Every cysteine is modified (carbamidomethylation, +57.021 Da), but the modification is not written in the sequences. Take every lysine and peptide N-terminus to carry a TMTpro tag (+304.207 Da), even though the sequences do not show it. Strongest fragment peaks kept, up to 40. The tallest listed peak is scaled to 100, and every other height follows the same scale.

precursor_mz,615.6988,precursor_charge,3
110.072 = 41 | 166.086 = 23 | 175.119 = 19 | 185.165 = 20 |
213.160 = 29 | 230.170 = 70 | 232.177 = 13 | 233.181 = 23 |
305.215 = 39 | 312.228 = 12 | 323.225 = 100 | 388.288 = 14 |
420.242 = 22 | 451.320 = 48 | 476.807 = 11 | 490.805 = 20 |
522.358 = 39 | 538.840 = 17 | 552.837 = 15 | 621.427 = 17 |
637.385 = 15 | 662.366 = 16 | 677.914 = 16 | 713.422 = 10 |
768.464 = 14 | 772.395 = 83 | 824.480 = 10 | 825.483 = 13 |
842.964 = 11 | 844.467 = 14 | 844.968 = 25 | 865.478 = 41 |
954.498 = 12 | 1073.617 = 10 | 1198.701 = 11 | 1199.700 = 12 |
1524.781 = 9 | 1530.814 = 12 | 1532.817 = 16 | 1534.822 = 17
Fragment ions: [(451.32, "y1"), (522.36, "y2"), (637.39, "y3"), (865.48, "y5"), (713.42, "y7²⁺"), (420.24, "b1"), (490.81, "b3²⁺"), (662.37, "b6²⁺"), (305.22, "whole tag")]
Best match: DKQPMDAK
Est. probability: 0.98
Competing matches: none
PTMs: only the fixed ones
Elemental formula: C62[13C]21H140N14[15N]6O23S
Theoretical neutral mass: 1844.0648 Da
Intensity explained: 26%
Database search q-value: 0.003
Organism: Homo sapiens
Measured neutral mass: 1844.075 Da

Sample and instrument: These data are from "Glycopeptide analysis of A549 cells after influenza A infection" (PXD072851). Sample conditions: organism: Homo sapiens; influenza A virus; strain: A549; material: cells; fraction: F14. Proteins were digested with trypsin. Frag. method: HCD.